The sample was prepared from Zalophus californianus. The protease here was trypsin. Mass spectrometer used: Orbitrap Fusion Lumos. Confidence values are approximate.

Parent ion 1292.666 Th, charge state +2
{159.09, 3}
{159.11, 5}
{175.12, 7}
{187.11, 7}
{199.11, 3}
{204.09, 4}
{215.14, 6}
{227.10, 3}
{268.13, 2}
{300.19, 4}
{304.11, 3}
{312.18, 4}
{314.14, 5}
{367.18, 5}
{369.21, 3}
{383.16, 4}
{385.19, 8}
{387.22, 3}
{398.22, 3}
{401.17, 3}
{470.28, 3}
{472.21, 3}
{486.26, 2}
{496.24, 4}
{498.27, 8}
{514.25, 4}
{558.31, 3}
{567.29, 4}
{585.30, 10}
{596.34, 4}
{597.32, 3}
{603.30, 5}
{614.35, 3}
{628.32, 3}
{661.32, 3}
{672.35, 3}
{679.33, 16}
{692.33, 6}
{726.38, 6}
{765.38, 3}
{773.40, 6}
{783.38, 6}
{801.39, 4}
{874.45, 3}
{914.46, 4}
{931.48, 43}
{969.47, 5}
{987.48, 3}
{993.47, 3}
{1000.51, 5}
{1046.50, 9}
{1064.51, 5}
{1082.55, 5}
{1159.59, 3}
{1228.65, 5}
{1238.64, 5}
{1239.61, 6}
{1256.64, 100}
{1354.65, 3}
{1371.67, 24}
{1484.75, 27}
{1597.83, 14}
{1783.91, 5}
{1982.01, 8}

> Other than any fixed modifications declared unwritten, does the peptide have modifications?
No modification to report.

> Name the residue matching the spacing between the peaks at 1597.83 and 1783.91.
Gap 186.08: tryptophan (W), residue mass 186.08.

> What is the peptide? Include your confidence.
{"SVLTDSPTWIIDPIDGTTNFVHR": "99%"}

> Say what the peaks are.
159.09 Imm-W, 159.11 a2, 175.12 y1, 187.11 b2, 199.11 internal PT, 215.14 internal LT, 300.19 b3, 304.11 internal TDS, 312.18 y2, 367.18 internal PTW-H2O, 385.19 internal PTW, 401.17 internal TDSP, 498.27 internal PTWI, 558.31 y4, 603.30 b6, 726.38 internal PTWIID, 874.45 y7, 914.46 y8-NH3, 931.48 y8, 969.47 b9-H2O, 987.48 b9, 1046.50 y9, 1082.55 b10-H2O, 1159.59 y10, 1238.64 y11-H2O, 1239.61 y11-NH3, 1256.64 y11, 1354.65 y12-NH3, 1371.67 y12, 1484.75 y13, 1597.83 y14, 1783.91 y15, 1982.01 y17